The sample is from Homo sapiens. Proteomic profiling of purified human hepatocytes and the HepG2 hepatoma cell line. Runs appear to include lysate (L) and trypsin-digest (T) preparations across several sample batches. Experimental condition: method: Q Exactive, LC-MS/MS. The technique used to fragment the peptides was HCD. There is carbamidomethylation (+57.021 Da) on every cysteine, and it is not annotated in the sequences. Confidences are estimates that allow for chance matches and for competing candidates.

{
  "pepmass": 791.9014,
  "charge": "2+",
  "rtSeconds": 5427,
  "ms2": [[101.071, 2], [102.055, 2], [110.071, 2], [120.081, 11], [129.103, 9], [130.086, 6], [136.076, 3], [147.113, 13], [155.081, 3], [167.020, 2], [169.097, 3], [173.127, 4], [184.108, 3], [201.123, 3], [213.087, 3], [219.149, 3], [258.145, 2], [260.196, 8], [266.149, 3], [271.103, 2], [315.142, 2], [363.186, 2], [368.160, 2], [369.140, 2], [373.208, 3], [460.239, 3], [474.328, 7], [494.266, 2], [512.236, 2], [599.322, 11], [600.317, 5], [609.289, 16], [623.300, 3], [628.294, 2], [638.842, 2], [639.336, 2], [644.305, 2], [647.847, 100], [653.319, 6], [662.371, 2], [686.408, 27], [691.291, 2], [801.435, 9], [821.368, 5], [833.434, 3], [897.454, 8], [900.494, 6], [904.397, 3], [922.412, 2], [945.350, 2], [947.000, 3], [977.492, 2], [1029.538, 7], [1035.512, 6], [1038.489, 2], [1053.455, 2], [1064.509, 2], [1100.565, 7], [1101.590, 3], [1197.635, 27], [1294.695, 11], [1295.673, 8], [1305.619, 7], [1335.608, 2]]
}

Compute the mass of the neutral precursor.
The value is 1581.788 Da, the product of (m/z − 1.00728) and 2.

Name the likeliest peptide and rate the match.
SSNPPAEVDPDTILK
Confidence: confident, 99%

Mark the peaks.
147.113 y1, 260.196 y2, 474.328 y4, 686.408 y6, 801.435 y7, 900.494 y8, 1029.538 y9, 1197.635 y11, 599.322 y11^2, 1294.695 y12, 647.847 y12^2, 129.103 y1-H2O, 130.086 y1-NH3, 638.842 y12-H2O^2, 639.336 y12-NH3^2, 271.103 b3-H2O, 368.160 b4-H2O, 369.140 b4-NH3, 169.097 internal-PA, 213.087 internal-DP, 266.149 internal-PPA, 512.236 internal-PAEVD, 609.289 internal-PPAEVD, 102.055 imm E